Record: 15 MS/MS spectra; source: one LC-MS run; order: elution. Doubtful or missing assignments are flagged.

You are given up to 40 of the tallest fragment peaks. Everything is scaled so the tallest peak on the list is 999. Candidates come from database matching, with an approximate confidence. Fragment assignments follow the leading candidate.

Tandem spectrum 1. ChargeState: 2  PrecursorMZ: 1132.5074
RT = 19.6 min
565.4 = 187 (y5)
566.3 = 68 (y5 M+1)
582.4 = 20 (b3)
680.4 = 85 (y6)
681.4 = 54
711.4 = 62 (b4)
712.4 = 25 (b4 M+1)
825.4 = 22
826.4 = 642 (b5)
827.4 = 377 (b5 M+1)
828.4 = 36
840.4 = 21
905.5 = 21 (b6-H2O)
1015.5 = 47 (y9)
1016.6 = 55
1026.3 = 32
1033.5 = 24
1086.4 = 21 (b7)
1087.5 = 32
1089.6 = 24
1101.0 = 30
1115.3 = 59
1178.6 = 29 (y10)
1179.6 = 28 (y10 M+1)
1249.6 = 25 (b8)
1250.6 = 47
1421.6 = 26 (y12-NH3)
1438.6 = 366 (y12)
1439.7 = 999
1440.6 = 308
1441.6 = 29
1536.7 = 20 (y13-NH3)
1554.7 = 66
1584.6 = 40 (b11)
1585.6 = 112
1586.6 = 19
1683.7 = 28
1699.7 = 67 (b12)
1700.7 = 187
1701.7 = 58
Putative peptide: [+304.2071]-GGYEDPYYGYDDGYAVR
Confidence: 0.90
Runners-up: nothing close
PTMs: a TMTpro tag on the N-terminus
Bonds covered: 7 of 16
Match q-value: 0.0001
Taxon: Homo sapiens
Precursor neutral mass: 2263.000 Da

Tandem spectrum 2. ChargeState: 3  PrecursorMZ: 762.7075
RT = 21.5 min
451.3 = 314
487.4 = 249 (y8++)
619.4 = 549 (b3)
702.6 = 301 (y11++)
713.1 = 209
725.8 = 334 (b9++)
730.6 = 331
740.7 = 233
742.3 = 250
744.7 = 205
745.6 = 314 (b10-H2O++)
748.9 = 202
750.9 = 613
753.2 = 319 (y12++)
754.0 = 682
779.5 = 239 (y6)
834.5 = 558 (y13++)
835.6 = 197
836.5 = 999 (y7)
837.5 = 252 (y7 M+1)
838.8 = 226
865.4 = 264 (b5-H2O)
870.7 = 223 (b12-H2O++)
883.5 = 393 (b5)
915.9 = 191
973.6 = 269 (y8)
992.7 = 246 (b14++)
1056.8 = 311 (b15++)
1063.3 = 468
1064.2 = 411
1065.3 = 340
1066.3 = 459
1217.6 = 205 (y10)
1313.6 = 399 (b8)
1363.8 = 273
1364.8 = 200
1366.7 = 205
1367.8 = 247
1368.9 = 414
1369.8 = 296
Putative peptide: [+304.2071]-AQDYTWEDHGYSLIQR
Confidence: 0.99
Runners-up: nothing close
PTMs: a TMTpro tag on the N-terminus
Bonds covered: 9 of 15
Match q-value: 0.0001
Taxon: Homo sapiens
Precursor neutral mass: 2285.101 Da

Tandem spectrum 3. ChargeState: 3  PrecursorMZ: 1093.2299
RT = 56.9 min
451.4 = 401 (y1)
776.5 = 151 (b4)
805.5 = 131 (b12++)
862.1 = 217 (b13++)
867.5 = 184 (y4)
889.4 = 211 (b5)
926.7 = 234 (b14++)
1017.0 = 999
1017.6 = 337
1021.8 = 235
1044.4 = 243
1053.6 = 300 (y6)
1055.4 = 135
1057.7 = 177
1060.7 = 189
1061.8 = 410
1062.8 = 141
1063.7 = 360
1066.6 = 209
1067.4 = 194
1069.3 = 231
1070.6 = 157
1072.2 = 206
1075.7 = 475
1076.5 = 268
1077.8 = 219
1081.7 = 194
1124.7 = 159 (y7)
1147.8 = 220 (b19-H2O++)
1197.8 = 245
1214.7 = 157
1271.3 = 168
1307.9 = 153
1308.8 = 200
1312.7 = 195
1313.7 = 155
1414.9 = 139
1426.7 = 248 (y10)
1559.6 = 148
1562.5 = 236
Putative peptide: [+304.2071]-DNLELPSAEHQAIESSQASVETWK[+304.2071]
Confidence: 0.90
Runners-up: nothing close
PTMs: a TMTpro tag on the N-terminus and a TMTpro tag on K24
Bonds covered: 9 of 23
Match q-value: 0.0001
Taxon: Homo sapiens
Precursor neutral mass: 3276.668 Da

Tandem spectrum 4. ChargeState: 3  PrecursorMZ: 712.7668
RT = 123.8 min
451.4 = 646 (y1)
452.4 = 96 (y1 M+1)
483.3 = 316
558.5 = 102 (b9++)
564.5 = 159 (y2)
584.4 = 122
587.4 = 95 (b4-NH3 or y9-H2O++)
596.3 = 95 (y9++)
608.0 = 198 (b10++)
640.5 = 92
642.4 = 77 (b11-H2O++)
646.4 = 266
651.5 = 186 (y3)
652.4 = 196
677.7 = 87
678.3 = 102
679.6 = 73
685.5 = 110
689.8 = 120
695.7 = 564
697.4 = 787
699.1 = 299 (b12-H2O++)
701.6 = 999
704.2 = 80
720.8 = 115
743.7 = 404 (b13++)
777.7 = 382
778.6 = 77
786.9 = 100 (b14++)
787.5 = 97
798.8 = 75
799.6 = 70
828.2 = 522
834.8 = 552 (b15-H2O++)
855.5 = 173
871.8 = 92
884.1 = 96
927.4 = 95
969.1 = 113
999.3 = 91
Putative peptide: [+304.2071]-GGGQLDLLGVSLASLK[+304.2071]
Confidence: 0.90
Runners-up: nothing close
PTMs: a TMTpro tag on the N-terminus and a TMTpro tag on K16
Bonds covered: 6 of 15
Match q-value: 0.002
Taxon: Homo sapiens
Precursor neutral mass: 2135.279 Da

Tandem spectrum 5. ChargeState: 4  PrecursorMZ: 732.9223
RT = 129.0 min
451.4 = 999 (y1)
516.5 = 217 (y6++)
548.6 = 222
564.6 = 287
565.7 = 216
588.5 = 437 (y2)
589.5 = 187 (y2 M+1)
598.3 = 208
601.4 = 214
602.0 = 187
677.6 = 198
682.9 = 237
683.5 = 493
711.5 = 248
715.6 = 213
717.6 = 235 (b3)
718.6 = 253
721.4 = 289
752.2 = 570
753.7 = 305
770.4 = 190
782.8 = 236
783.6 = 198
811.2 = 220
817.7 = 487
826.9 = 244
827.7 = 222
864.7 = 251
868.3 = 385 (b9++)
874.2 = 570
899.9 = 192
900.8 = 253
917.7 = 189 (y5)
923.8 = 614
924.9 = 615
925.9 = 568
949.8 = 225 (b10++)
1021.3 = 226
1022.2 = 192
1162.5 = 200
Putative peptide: [+304.2071]-WLIELIK[+304.2071]DDYNETVHK[+304.2071]
Confidence: 0.90
Runners-up: nothing close
PTMs: a TMTpro tag on the N-terminus, a TMTpro tag on K7 and a TMTpro tag on K16
Bonds covered: 6 of 15
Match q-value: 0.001
Taxon: Homo sapiens
Precursor neutral mass: 2927.660 Da

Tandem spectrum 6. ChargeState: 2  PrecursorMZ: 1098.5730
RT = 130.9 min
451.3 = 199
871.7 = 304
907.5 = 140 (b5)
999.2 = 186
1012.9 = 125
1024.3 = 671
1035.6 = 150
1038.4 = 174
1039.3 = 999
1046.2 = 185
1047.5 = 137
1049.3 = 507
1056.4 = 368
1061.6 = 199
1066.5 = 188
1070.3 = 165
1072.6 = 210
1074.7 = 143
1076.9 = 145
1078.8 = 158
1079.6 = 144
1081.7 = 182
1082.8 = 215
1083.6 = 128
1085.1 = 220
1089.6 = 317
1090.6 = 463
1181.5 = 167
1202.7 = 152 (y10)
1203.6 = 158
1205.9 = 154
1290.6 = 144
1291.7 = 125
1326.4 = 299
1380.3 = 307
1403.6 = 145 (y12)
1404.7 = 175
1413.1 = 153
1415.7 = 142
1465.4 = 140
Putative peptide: [+304.2071]-NNFLNSLPEEMESLVR
Confidence: 0.90
Runners-up: nothing close
PTMs: a TMTpro tag on the N-terminus
Bonds covered: 3 of 15
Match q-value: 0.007
Taxon: Homo sapiens
Precursor neutral mass: 2195.131 Da

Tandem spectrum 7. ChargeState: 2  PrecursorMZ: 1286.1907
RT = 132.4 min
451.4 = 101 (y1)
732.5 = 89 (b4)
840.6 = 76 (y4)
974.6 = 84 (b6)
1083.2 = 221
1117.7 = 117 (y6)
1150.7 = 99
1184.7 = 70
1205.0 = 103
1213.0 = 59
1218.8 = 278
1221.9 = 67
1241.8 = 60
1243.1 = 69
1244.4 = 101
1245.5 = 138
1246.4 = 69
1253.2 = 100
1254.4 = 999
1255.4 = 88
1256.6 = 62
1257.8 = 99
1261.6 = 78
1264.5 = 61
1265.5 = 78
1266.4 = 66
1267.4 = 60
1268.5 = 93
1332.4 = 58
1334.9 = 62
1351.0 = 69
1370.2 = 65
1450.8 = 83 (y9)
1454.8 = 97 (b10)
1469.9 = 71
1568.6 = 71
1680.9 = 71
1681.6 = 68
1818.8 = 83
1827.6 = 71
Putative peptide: [+304.2071]-IAQDLEM[+15.9949]YGINYFEIK[+304.2071]
Confidence: 0.90
Runners-up: nothing close
PTMs: a TMTpro tag on the N-terminus, oxidation on M7 and a TMTpro tag on K16
Bonds covered: 6 of 15
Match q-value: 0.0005
Taxon: Homo sapiens
Precursor neutral mass: 2570.367 Da

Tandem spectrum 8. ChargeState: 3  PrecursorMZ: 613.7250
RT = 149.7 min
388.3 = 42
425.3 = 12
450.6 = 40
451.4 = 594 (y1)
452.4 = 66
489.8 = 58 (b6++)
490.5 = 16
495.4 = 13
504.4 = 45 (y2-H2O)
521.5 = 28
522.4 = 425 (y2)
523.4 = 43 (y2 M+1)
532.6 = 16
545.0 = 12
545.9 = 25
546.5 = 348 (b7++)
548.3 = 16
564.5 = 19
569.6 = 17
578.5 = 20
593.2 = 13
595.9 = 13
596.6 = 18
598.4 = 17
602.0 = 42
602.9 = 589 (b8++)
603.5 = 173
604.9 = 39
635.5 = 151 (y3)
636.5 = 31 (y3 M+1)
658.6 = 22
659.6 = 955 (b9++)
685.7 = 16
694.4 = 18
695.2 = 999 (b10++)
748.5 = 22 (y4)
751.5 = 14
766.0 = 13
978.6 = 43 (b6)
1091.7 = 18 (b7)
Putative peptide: [+304.2071]-FLNGLEILLAK[+304.2071]
Confidence: 0.99
Runners-up: nothing close
PTMs: a TMTpro tag on the N-terminus and a TMTpro tag on K11
Bonds covered: 5 of 10
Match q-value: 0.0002
Taxon: Homo sapiens
Precursor neutral mass: 1838.153 Da

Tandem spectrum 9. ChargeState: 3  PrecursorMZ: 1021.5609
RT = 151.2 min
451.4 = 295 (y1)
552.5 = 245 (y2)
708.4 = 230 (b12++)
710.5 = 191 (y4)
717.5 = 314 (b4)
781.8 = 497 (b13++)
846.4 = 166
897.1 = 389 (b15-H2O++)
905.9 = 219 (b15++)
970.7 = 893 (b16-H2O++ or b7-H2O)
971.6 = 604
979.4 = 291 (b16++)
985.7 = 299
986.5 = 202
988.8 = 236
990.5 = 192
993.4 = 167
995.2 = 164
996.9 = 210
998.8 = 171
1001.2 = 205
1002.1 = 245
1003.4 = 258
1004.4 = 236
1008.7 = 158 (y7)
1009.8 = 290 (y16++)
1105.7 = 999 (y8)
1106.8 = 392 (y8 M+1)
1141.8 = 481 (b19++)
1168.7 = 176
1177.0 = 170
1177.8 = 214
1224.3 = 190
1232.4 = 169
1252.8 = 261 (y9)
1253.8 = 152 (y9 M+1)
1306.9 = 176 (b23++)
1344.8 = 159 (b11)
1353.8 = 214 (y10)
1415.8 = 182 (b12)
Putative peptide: [+304.2071]-ALDLPSSGEGLAFFTFPNIASATK[+304.2071]
Confidence: 0.99
Runners-up: nothing close
PTMs: a TMTpro tag on the N-terminus and a TMTpro tag on K24
Bonds covered: 13 of 23
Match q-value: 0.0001
Taxon: Homo sapiens
Precursor neutral mass: 3061.661 Da

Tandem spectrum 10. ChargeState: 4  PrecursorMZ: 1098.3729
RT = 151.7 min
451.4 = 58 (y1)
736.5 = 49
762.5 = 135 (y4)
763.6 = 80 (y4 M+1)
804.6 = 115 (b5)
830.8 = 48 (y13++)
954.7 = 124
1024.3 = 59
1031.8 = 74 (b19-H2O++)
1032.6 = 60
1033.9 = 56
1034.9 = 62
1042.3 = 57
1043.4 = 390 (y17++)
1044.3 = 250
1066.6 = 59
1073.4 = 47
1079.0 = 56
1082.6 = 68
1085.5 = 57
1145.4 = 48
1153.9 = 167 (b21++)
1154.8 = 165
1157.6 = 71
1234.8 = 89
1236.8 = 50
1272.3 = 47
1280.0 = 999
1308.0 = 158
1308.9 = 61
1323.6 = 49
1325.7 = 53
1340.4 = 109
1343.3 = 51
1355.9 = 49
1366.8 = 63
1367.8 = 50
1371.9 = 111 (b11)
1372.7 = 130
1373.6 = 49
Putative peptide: [+304.2071]-ESGLLPVGGQEPPAAATSLLLPIQSPEPSVITSSPLTK[+304.2071]
Confidence: 0.60
Runners-up: something unlisted 0.40
Precursor neutral mass: 4389.462 Da

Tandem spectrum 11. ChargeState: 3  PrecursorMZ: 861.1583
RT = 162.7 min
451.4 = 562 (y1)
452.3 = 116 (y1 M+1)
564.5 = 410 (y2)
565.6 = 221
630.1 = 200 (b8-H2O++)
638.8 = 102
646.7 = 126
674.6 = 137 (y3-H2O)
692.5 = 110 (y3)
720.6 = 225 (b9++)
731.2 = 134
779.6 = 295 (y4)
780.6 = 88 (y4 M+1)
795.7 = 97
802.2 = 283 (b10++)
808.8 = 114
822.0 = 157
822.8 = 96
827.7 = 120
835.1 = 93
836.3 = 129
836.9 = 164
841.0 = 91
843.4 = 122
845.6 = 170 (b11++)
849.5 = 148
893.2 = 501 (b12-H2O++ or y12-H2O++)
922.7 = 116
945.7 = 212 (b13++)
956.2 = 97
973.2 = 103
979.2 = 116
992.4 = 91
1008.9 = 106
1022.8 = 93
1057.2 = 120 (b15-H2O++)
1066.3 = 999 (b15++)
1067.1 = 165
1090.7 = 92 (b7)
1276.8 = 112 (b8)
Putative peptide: [+304.2071]-VFDLPLTWYYSLSQIK[+304.2071]
Confidence: 0.90
Runners-up: nothing close
PTMs: a TMTpro tag on the N-terminus and a TMTpro tag on K16
Bonds covered: 9 of 15
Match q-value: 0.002
Taxon: Homo sapiens
Precursor neutral mass: 2580.453 Da

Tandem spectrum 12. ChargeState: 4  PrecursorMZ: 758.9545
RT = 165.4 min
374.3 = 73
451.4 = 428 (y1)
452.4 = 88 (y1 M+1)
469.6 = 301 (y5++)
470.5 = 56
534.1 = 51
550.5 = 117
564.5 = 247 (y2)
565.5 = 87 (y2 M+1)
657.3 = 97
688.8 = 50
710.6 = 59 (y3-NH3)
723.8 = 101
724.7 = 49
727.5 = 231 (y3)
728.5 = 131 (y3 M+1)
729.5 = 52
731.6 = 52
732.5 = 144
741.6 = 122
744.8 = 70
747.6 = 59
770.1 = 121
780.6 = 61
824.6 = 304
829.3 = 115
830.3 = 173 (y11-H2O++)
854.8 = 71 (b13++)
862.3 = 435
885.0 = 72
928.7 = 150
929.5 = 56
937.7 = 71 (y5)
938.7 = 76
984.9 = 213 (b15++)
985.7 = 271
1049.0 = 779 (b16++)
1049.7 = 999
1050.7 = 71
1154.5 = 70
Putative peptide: [+304.2071]-WNVLGLQGALLTHFLQPIYLK[+304.2071]
Confidence: 0.90
Runners-up: nothing close
PTMs: a TMTpro tag on the N-terminus and a TMTpro tag on K21
Bonds covered: 6 of 20
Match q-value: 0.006
Taxon: Homo sapiens
Precursor neutral mass: 3031.789 Da

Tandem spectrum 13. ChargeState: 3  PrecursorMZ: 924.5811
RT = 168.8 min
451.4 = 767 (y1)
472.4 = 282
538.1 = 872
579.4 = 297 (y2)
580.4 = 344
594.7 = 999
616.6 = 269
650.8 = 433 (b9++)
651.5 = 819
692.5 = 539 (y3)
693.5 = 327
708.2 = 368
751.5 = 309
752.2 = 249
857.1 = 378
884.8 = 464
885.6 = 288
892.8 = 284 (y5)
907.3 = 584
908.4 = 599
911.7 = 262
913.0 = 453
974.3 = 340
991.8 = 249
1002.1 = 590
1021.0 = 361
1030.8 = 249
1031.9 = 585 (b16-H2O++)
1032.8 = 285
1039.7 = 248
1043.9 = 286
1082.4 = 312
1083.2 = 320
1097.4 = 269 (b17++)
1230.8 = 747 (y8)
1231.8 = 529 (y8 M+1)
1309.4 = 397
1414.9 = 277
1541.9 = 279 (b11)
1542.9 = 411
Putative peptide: [+304.2071]-QISQSILLLLQPLQTVIQK[+304.2071]
Confidence: 0.90
Runners-up: nothing close
PTMs: a TMTpro tag on the N-terminus and a TMTpro tag on K19
Bonds covered: 6 of 18
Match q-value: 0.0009
Taxon: Homo sapiens
Precursor neutral mass: 2770.721 Da

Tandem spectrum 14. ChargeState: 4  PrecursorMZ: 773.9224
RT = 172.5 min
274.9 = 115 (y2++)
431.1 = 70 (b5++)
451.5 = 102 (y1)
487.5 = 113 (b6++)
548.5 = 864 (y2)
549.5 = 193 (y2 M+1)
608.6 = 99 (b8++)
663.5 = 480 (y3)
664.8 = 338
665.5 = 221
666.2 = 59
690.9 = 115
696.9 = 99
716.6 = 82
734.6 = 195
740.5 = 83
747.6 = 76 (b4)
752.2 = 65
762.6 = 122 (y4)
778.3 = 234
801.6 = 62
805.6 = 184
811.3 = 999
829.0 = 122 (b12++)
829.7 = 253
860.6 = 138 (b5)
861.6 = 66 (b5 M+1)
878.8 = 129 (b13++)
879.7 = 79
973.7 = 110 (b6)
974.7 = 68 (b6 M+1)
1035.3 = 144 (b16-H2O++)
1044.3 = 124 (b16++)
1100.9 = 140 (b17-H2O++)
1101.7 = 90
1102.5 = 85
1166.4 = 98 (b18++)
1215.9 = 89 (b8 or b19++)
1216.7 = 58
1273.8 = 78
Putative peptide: [+304.2071]-ELEALIQNLDNVVEDSMLVDPK[+304.2071]
Confidence: 0.90
Runners-up: nothing close
PTMs: a TMTpro tag on the N-terminus and a TMTpro tag on K22
Bonds covered: 11 of 21
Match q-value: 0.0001
Taxon: Homo sapiens
Precursor neutral mass: 3091.660 Da

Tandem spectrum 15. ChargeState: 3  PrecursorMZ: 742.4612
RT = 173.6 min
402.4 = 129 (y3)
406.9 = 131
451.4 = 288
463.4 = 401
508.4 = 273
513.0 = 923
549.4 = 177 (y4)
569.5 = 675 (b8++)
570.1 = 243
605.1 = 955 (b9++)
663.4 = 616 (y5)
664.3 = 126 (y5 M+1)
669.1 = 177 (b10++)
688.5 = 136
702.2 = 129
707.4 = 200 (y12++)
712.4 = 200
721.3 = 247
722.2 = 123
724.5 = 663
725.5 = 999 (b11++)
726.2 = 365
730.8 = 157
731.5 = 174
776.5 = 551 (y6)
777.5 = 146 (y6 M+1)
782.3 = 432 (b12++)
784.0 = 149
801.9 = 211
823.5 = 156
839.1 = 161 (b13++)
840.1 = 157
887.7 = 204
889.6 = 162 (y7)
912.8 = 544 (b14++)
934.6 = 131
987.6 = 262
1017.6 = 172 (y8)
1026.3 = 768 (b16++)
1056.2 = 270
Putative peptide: [+304.2071]-LAPLLLVLAQLINM[+15.9949]NLR
Confidence: 0.90
Runners-up: nothing close
PTMs: a TMTpro tag on the N-terminus and oxidation on M14
Bonds covered: 9 of 16
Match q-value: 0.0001
Taxon: Homo sapiens
Precursor neutral mass: 2224.362 Da

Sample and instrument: Sample species: Homo sapiens. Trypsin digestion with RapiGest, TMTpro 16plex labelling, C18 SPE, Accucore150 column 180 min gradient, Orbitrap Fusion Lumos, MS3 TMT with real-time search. For digestion, trypsin was used. Measured on Orbitrap Fusion Lumos (CID). The fragment scans are low resolution (about ±0.5 m/z).